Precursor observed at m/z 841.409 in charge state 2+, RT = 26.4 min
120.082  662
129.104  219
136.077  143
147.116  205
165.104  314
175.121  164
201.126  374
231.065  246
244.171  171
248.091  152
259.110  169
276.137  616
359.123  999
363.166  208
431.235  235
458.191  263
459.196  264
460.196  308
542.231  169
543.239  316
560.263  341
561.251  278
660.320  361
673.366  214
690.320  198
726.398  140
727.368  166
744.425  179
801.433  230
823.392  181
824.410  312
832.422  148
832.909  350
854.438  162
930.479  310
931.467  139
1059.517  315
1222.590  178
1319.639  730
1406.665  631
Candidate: FQSPYEEQLEQQR, probability 0.99
Modified residues: none
Theoretical neutral mass: 1680.7744 Da
Protein's organism: Homo sapiens
Neutral mass: 1680.803 Da
Residues the ladder does not order: F1-Q2, L9-E10
Ions assigned: 175.121 = y1; 431.235 = y3; 673.366 = y5; 801.433 = y6; 930.479 = y7; 1059.517 = y8; 1222.590 = y9; 1319.639 = y10; 660.320 = y10²⁺; 1406.665 = y11; 276.137 = b2; 363.166 = b3; 259.110 = b2-NH3; 120.082 = Imm-F; 136.077 = Imm-Y

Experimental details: Source species: Homo sapiens. The peptides come from proteins digested with trypsin. The mass spectrometer used was Q Exactive, with HCD as the fragmentation method.